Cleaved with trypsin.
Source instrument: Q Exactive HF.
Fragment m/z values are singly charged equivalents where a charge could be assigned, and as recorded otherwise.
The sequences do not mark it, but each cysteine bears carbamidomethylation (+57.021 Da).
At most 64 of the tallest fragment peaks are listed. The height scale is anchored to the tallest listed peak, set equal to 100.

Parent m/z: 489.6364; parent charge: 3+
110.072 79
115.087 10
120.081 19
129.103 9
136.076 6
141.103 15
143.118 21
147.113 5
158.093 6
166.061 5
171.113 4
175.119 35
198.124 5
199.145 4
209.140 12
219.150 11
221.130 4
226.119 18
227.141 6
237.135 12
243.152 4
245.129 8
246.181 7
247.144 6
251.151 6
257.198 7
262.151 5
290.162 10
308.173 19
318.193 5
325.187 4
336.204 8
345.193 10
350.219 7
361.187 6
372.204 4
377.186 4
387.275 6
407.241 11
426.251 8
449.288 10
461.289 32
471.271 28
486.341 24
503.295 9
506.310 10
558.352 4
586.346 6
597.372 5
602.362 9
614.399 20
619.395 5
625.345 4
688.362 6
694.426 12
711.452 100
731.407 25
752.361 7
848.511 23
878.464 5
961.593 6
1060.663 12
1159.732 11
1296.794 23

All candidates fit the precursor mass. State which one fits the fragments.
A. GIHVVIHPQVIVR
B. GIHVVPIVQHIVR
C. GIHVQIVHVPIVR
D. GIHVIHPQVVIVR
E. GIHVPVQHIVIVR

Candidate A. b and y ions that find a matching peak: 15 for A, 11 for B, 9 for C, 10 for D and 11 for E.

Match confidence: high, 99%
Ion assignments: y1 (175.119), y3 (387.275), y4 (486.341), y5 (614.399), y6 (711.452), y7 (848.511), y8 (961.593), y9 (1060.663), y10 (1159.732), y11 (1296.794), b2 (171.113), b3 (308.173), b4 (407.241), b5 (506.310), b6 (619.395), y1-17 (158.093), y6-17 (694.426), b3-18 (290.162), a2 (143.118), internal-PQ-28 (198.124), internal-VV (199.145), internal-HV-28 (209.140), internal-PQ (226.119), internal-HV (237.135), internal-IH (251.151), internal-PQV (325.187), internal-HVV (336.204), internal-IHV (350.219), internal-IHVV (449.288), imm(H) (110.072)